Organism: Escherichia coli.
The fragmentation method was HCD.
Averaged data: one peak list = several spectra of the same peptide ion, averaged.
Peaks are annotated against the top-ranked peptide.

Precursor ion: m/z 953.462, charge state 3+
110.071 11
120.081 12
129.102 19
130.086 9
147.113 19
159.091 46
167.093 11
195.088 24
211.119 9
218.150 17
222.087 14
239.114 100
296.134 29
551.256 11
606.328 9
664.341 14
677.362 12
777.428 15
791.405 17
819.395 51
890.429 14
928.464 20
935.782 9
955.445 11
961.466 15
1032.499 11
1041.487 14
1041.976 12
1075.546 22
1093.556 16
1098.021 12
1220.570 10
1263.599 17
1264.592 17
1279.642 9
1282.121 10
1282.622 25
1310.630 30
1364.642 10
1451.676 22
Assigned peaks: 147.113 (y1 +K), 218.150 (y2 +A), 606.328 (y6), 677.362 (y7 +A), 791.405 (y8 +N), 928.464 (y9 +H), 1075.546 (y10 +F), 1263.599 (y12 +GM), 1364.642 (y13 +T), 1451.676 (y14 +S), 955.445 (y18++), 1041.487 (y20++ +TA), 1098.021 (y21++ +L), 1282.121 (y25++), 1310.630 (y26++ +G), 239.114 (b2 +TH), 296.134 (b3 +G), 551.256 (b6 +PSA), 664.341 (b7 +L), 777.428 (b8 +L), 1093.556 (b12), 1279.642 (b13 +W), 1264.592 (b25++), 129.102 (y1-H2O), 130.086 (y1-NH3), 211.119 (a2), 167.093 (internal HG-CO), 195.088 (internal HG), 110.071 (H immonium), 120.081 (F immonium), 159.091 (W immonium), 1041.976 (y20++ isotope), 1282.622 (y25++ isotope)
Interpretation: THGPSALLTASGWQSTGMFHNASGMLAK [0.99]
Elemental formula: C124H192N36O38S2; Bonds covered: 19 of 27; Protein match: Trimethylamine-N-oxide reductase 1 (torA, P33225); Location: 148-175; Taxon: Escherichia coli; Order not fixed by the main ion series: T1-H2, P4-A6, T9-A10, S11-G12, G17-M18, S23-M25